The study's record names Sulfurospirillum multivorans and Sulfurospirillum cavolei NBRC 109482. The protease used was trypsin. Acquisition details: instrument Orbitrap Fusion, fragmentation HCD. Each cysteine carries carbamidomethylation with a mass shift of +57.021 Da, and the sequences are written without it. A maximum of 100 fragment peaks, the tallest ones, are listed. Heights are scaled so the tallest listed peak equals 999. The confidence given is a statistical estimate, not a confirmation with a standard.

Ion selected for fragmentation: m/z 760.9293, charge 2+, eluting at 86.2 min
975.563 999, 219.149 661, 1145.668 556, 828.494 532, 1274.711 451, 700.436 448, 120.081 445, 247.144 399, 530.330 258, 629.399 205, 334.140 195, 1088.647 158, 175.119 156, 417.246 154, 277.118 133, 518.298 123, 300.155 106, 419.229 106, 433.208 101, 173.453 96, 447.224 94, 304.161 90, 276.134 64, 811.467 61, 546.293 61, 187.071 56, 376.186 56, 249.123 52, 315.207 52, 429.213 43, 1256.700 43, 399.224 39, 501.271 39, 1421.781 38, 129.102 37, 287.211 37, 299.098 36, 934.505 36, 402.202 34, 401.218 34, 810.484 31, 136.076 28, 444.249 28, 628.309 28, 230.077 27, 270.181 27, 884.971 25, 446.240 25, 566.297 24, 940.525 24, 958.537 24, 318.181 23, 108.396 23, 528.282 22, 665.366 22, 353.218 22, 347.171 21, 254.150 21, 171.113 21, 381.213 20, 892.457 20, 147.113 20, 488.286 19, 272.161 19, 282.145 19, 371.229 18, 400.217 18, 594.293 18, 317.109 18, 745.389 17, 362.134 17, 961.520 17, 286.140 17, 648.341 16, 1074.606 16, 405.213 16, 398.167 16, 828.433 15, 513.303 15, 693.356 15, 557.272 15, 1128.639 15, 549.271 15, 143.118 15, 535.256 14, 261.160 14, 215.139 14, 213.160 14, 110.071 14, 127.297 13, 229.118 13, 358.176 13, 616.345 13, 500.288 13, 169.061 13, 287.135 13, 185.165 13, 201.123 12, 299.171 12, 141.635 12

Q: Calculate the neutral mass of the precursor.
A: Applying (m/z − 1.00728) × 2 yields 1519.844 Da.

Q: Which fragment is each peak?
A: imm(F) = 120.081, int. GL-CO = 143.118, int. EG-H2O = 169.061, int. GL = 171.113, y1 = 175.119, int. VL-CO = 185.165, int. EG = 187.071, int. VL = 213.160, a2 = 219.149, b2 = 247.144, int. FE-CO = 249.123, int. LF = 261.160, int. FQ = 276.134, int. FE = 277.118, int. EGL-H2O = 282.145, y2-NH3 = 287.135, int. QAV = 299.171, int. EGL = 300.155, y2 = 304.161, int. GLF = 318.181, int. FEG = 334.140, int. FQA = 347.171, b3-H2O = 358.176, b3 = 376.186, y3-NH3 = 400.217, a4 = 405.213, y3 = 417.246, b4 = 433.208, int. GLFQ = 446.240, int. FEGL = 447.224, y8^2+ = 488.286, y4-NH3 = 513.303, a5 = 518.298, b5-H2O = 528.282, y4 = 530.330, b5 = 546.293, y5 = 629.399, a6 = 665.366, b6 = 693.356, y6 = 700.436, y7-H2O = 810.484, y7-NH3 = 811.467, y7 = 828.494, b8 = 892.457, y8-NH3 = 958.537, y8 = 975.563, y9 = 1088.647, y10-NH3 = 1128.639, y10 = 1145.668, y11-H2O = 1256.700, y11 = 1274.711, y12 = 1421.781

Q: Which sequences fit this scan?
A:
1. VFEGLFQAVLLER: 0.99